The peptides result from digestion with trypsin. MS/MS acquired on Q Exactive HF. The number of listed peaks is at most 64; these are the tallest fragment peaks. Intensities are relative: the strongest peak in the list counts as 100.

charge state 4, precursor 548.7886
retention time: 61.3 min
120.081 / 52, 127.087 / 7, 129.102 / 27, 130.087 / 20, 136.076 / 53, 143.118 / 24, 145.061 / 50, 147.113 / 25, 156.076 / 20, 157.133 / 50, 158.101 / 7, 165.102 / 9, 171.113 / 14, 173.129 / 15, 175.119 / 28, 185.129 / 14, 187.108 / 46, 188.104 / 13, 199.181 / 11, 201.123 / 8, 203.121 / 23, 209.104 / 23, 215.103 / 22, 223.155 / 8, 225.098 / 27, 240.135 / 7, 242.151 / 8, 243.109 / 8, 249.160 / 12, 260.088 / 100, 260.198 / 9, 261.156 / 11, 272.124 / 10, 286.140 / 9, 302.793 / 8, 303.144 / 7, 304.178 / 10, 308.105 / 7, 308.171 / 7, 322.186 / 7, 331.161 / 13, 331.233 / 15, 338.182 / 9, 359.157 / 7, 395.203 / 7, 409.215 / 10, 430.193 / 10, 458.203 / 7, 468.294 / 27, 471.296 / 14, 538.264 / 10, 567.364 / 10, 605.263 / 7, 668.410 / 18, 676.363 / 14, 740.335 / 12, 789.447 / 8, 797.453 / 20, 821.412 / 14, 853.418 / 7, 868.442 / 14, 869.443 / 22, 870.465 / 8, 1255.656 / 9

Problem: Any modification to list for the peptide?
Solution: No, none to report.

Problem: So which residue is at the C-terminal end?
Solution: K = lysine.

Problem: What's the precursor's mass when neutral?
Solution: 2191.125 Da, where the mass equals 4 times (m/z − 1.00728).

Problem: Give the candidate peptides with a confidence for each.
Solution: SGDVAIGISHSGNSLETVHALK
Chance of being right: 99%
Other contenders: -

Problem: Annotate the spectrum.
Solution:
129.10 y1-H2O
130.09 y1-NH3
145.06 b2
147.11 y1
242.15 internal AIG
260.09 b3
260.20 y2
272.12 internal GDV
286.14 internal DVA
308.17 internal VHA
322.19 internal HAL
331.16 a4
331.23 y3
338.18 internal ISH
359.16 b4
395.20 internal GISH
430.19 b5
468.29 y4
567.36 y5
668.41 y6
797.45 y7
1255.66 y12

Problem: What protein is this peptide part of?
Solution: RpiR-family transcriptional regulator (PMI2974, B4EZY5, Proteus mirabilis), residues 190 to 211.